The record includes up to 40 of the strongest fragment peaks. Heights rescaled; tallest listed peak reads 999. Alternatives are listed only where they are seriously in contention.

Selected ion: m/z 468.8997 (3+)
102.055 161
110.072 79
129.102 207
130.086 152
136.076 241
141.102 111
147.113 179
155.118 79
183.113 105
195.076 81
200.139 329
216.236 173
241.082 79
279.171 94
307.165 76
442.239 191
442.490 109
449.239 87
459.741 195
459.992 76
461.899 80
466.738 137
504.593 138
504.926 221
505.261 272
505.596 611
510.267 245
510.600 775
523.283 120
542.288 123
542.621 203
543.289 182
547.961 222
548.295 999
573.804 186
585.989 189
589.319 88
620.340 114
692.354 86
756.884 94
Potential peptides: {"EETLREEELEK": 0.90}
Modified residues: none
Mass error: -0.5 ppm
Protein's organism: Mus musculus
Observed mass: 1403.677 Da
Order not shown by the fragments: R5-E10
Peaks accounted for: 102.06 (a1), 129.10 (y1-H2O), 130.09 (y1-NH3), 147.11 (y1), 241.08 (b2-H2O), 466.74 (y7²⁺), 523.28 (y8²⁺), 573.80 (y9²⁺)

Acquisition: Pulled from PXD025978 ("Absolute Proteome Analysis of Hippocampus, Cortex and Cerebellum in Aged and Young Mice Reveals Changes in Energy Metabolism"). Sample: Mus musculus. Experimental condition: strain: C57BL/10J; extract: SDS lysate, MED FASP LysC and trypsin digest. The peptides result from digestion with trypsin. Acquisition details: instrument Q Exactive HF, fragmentation HCD.